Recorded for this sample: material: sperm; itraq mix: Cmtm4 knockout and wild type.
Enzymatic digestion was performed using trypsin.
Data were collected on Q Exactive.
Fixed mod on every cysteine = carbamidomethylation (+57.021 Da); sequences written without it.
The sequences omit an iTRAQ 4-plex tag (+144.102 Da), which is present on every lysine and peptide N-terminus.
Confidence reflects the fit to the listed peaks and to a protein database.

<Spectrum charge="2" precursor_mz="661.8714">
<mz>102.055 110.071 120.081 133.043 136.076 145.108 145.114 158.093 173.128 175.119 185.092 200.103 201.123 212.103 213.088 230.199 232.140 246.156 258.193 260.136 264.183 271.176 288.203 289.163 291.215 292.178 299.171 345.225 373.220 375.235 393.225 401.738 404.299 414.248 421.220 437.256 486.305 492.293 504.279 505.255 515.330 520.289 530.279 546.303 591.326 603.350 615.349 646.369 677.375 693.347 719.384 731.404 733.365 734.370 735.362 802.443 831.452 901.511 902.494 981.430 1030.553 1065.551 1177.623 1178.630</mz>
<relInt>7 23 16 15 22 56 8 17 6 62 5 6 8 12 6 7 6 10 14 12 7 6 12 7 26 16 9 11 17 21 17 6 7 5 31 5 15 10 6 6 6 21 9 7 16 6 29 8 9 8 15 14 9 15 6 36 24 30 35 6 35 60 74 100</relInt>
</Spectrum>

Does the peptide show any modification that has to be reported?
No modifications to list.

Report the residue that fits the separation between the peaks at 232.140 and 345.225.
A difference of 113.085 is observed; it matches leucine or isoleucine (L/I), residue mass 113.084.

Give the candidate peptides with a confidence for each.
IYAGQMAVLGR [98%]

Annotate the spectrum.
m/z 136.076: Y immonium
m/z 145.108: cleaved tag
m/z 158.093: y1-NH3
m/z 175.119: y1
m/z 230.199: a1
m/z 232.140: y2
m/z 258.193: b1
m/z 345.225: y3
m/z 492.293: b3
m/z 515.330: y5
m/z 646.369: y6
m/z 677.375: b5
m/z 831.452: y8
m/z 902.494: y9
m/z 1065.551: y10
Likely co-fragmented peptide: FEVAQVESLR/2 at m/z 661.37, with y2 288.203, y3 375.235, b2 421.220, y4 504.279, b3 520.289, b4 591.326, y5 603.350, b5 719.384, y6 731.404, y7 802.443, y8 901.511, y9 1030.553